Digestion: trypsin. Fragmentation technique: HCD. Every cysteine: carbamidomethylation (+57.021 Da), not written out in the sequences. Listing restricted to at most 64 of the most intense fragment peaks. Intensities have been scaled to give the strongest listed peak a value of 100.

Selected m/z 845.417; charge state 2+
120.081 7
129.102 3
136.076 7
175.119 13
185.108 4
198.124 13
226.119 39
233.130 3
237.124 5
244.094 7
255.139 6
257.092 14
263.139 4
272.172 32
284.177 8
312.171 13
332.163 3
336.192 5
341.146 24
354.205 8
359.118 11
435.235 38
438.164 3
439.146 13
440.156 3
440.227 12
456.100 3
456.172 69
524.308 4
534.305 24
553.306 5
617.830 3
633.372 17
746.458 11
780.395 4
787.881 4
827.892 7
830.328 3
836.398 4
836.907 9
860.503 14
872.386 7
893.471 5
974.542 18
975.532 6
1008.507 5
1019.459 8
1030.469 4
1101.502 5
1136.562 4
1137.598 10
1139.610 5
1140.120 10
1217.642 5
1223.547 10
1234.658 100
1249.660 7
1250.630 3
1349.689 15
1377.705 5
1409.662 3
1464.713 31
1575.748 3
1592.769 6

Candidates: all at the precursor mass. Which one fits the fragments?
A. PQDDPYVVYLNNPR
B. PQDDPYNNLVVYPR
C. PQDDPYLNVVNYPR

The peptide is PQDDPYNNLVVYPR (B). Matched fragment ions of the b and y series: 12 for A, 18 for B and 13 for C.

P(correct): 0.99
Fragment annotation: Imm-Y (136.076) | y1 (175.119) | a2 (198.124) | b2 (226.119) | internal-QD (244.094) | internal-VY (263.139) | y2 (272.172) | b3 (341.146) | internal-QDD (359.118) | y3 (435.235) | b4-18 (438.164) | b4-17 (439.146) | b4 (456.172) | y4 (534.305) | y10^2+ (617.830) | y5 (633.372) | y6 (746.458) | y13-18^2+ (787.881) | b7 (830.328) | prec-17^2+ (836.907) | y7 (860.503) | y8 (974.542) | y9 (1137.598) | y10-17 (1217.642) | y10 (1234.658) | y11 (1349.689) | y12 (1464.713) | y13-17 (1575.748) | y13 (1592.769)